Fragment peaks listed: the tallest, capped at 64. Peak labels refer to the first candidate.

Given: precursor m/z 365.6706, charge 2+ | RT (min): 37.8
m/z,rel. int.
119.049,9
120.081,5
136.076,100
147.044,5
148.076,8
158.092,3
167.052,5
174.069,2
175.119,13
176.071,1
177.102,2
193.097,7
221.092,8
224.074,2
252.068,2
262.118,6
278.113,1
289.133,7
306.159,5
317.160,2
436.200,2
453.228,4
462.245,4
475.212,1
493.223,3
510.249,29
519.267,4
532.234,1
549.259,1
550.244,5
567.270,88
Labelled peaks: imm F 120.081 | imm Y 136.076 | y1-NH3 158.092 | y1 175.119 | a2 193.097 | b2 221.092 | internal GGF 262.118 | b3 278.113 | y2-NH3 289.133 | y2 306.159 | y3-NH3 436.200 | y3 453.228 | y4-NH3 493.223 | y4 510.249 | y5-NH3 550.244 | y5 567.270
Peptide: YGGFMR
Assignment confidence: very strong, 99%
Also possible: none
Chemical formula: C33H47N9O8S
Monoisotopic mass: 729.3268 Da
Matched intensity: 85%
From protein: Proenkephalin-A (PENK, P01210)
Species: Homo sapiens
Measured neutral mass: 729.327 Da

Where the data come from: Sample source (organism): Homo sapiens. Digestion of the proteins employed trypsin. The fragments were produced by HCD.